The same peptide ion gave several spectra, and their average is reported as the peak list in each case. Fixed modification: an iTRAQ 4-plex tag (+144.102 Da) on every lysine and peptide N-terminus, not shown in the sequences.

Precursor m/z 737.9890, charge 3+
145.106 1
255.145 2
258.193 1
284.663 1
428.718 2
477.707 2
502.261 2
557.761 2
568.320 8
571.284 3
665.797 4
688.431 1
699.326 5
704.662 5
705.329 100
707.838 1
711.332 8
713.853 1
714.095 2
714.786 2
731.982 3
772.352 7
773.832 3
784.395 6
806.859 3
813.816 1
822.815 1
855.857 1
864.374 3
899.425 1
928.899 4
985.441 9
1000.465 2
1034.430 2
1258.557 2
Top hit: LEDS[Phospho]EREETDSEPQAPR
Posterior probability: 99%
Not ruled out: none
PTMs: phosphorylation on S4 | Elemental formula: C83[13C]3H139N25[15N]O40P | Calculated mass: 2210.9451 Da | Bonds covered: 9 of 16
Identified fragments: 705.329 precursor-H3PO4+++, 568.320 y5, 772.352 y13++, 784.395 y7, 699.326 y12-NH3++, 928.899 y16-H3PO4++, 665.797 b10-H3PO4++, 864.374 y15-H3PO4++, 773.832 b12-H3PO4++, 571.284 b4-H3PO4, 806.859 y14-H3PO4++, 731.982 precursor-H2O+++, 255.145 y2-NH3, 714.786 b10++, 502.261 b3, 1000.465 y9, 428.718 b6-H3PO4++, 477.707 b6++, 1258.557 y11, 557.761 b8-H3PO4++, 822.815 b12++, 284.663 y5++, 899.425 y8, 813.816 b12-H2O++, 707.838 y12++, 855.857 y14++, 258.193 b1, 145.106 tag ion

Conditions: The sample was obtained from Mus musculus. Fragmentation technique: HCD.